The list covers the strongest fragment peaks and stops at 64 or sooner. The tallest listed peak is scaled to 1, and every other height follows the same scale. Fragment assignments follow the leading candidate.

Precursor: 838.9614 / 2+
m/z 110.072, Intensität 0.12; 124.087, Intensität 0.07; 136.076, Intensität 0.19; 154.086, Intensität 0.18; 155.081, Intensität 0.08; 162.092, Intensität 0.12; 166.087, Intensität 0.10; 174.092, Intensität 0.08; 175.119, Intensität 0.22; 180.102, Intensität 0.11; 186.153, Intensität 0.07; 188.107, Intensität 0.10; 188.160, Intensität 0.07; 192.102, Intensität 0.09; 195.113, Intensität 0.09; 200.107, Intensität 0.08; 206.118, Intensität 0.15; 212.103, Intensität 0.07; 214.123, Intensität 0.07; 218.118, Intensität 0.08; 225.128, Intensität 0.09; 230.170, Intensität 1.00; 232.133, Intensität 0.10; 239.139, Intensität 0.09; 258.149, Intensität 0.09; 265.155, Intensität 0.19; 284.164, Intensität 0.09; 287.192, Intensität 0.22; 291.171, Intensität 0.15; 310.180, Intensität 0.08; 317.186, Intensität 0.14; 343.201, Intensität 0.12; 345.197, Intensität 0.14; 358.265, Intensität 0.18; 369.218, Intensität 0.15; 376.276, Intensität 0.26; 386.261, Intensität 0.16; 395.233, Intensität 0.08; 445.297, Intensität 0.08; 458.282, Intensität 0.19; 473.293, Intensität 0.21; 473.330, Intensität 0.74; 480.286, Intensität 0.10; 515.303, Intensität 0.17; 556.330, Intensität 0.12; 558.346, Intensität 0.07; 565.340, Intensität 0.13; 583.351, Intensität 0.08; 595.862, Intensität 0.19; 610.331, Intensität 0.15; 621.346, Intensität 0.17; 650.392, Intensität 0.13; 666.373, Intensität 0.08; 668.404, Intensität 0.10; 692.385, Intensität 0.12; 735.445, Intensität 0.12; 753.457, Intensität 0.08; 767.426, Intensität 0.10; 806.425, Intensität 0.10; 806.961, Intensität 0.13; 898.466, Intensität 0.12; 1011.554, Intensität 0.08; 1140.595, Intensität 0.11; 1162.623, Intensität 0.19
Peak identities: 230.170 (whole tag), 287.192 (b1), 358.265 (a2), 376.276 (y1), 386.261 (b2), 445.297 (a3), 473.293 (b3), 473.330 (y2), 806.961 (p-CH4SO²⁺), 898.466 (b7-CH4SO), 1011.554 (b8-CH4SO), 1140.595 (b9-CH4SO)
Peptide call: [TMT6plex]-GVSMPNM[Oxidation]LEPK[TMT6plex] (confidence 55%) / [TMT6plex]-GVSM[Oxidation]PNMLEPK[TMT6plex] (confidence 45%)
These differ only in where the modification sits.
Source protein: Actin-binding LIM protein 1 (Ablim1, Q8K4G5) | Taxon: Mus musculus | Neutral mass: 1675.908 Da

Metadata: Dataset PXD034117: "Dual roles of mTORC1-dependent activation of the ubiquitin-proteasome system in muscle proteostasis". Organism(s): Mus musculus. The sample: material: skeletal muscle. Protein cleavage by trypsin. Instrument = Q Exactive HF.